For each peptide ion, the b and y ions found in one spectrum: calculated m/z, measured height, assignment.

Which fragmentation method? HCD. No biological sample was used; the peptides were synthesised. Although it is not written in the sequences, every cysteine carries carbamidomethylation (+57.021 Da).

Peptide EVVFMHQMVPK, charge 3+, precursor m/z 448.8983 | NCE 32
[147.113, 24] y1
[229.118, 7] b2
[244.166, 100] y2
[343.234, 6] y3
[370.200, 43] y6++
[435.720, 26] y7++
[474.274, 5] y4
[509.254, 35] y8++
[558.788, 8] y9++
[602.333, 15] y5
[739.392, 23] y6
[870.432, 8] y7
[871.413, 4] b7
[1017.501, 2] y8

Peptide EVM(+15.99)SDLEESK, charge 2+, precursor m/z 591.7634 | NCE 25
[147.113, 6] y1
[229.118, 13] b2
[234.145, 25] y2
[363.187, 20] y3
[376.154, 7] b3
[463.186, 2] b4
[477.708, 62] y8++
[492.230, 27] y4
[527.242, 8] y9++
[578.213, 1] b5
[605.314, 26] y5
[691.297, 1] b6
[720.341, 26] y6
[807.373, 100] y7
[820.339, 1] b7
[949.382, 1] b8
[954.408, 41] y8
[1053.477, 1] y9

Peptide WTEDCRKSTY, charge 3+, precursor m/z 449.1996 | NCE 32
[182.081, 100] y1
[283.129, 18] y2
[288.134, 6] b2
[407.697, 97] y6++
[465.211, 44] y7++
[529.732, 26] y8++
[580.256, 47] y9++
[654.357, 16] y5
[814.388, 27] y6
[929.415, 50] y7

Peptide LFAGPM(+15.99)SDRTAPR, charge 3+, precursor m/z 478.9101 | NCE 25
[175.119, 1] y1
[261.160, 12] b2
[272.172, 1] y2
[300.682, 1] y5++
[332.197, 2] b3
[389.218, 1] b4
[401.712, 1] y7++
[444.257, 1] y4
[523.756, 5] y9++
[552.267, 20] y10++
[587.785, 100] y11++
[600.358, 1] y5
[661.320, 20] y12++

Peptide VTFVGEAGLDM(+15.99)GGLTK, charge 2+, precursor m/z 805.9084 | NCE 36
[147.113, 18] y1
[201.123, 75] b2
[248.160, 45] y2
[348.192, 50] b3
[361.245, 17] y3
[418.266, 42] y4
[447.260, 6] b4
[475.287, 82] y5
[504.282, 4] b5
[554.271, 8] y11++
[622.323, 79] y6
[632.316, 8] y13++
[633.324, 3] b6
[737.350, 56] y7
[850.434, 18] y8
[907.455, 80] y9
[978.492, 70] y10
[1107.535, 16] y11
[1164.557, 100] y12
[1263.625, 18] y13
[1410.693, 6] y14

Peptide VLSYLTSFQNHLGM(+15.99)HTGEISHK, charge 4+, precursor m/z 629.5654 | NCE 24
[147.113, 5] y1
[213.160, 26] b2
[300.192, 6] b3
[463.255, 2] b4
[556.761, 1] y10++
[613.303, 2] y11++
[647.307, 27] y17+++
[670.352, 2] y6
[685.002, 28] y18+++
[739.357, 18] y19+++
[768.367, 100] y20+++
[802.884, 5] y14++
[806.062, 11] y21+++
[876.418, 5] y15++
[919.934, 12] y16++
[970.458, 21] y17++
[1027.000, 11] y18++